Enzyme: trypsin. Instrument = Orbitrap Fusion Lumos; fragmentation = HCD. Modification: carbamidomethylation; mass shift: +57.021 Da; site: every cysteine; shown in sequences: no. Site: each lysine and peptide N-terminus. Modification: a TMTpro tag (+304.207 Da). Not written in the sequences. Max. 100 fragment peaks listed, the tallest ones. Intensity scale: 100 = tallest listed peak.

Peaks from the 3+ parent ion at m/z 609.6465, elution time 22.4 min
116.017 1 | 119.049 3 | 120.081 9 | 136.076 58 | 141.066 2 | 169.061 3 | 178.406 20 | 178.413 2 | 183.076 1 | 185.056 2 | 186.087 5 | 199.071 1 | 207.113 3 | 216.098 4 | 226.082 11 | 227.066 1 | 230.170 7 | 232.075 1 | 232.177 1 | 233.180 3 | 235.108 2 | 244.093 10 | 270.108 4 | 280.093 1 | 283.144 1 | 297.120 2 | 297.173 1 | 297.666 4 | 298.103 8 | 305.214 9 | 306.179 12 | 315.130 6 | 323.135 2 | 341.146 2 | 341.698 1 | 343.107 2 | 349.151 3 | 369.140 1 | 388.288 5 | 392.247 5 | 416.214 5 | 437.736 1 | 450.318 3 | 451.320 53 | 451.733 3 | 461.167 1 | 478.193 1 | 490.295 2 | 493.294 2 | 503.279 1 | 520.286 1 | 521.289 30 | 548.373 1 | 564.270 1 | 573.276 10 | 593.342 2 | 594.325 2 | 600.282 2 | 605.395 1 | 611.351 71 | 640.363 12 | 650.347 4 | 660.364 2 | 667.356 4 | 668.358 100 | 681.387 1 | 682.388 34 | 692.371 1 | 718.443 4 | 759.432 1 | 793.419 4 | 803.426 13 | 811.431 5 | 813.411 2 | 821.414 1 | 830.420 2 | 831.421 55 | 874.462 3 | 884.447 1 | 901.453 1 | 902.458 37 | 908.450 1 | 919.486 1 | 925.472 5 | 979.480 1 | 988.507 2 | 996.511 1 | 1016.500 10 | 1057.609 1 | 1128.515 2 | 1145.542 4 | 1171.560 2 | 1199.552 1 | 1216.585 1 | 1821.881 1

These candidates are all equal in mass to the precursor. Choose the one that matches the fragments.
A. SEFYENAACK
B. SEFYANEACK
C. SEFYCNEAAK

(B)

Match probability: 0.99
Peak assignments: F immonium 120.081, Y immonium 136.076, int. AN 186.087, int. YA-CO 207.113, int. NE-CO 216.098, int. NE-H2O 226.082, int. AC 232.075, int. YA 235.108, int. NE 244.093, int. ANE-H2O 297.120, y2-NH3++ 297.666, cleaved tag 305.214, y2++ 306.179, int. ANE 315.130, y3++ 341.698, int. YAN 349.151, b1 392.247, y1 451.320, int. YANE 478.193, a2 493.294, b2-H2O 503.279, b2 521.289, y2-H2O 593.342, y2-NH3 594.325, y2 611.351, a3 640.363, b3-H2O 650.347, b3 668.358, y3 682.388, y4-H2O 793.419, a4 803.426, y4 811.431, b4-H2O 813.411, b4 831.421, a5 874.462, b5-H2O 884.447, b5 902.458, y5-NH3 908.450, y5 925.472, y6-NH3 979.480, a6 988.507, y6 996.511, b6 1016.500, b7-NH3 1128.515, b7 1145.542, b8-NH3 1199.552, b8 1216.585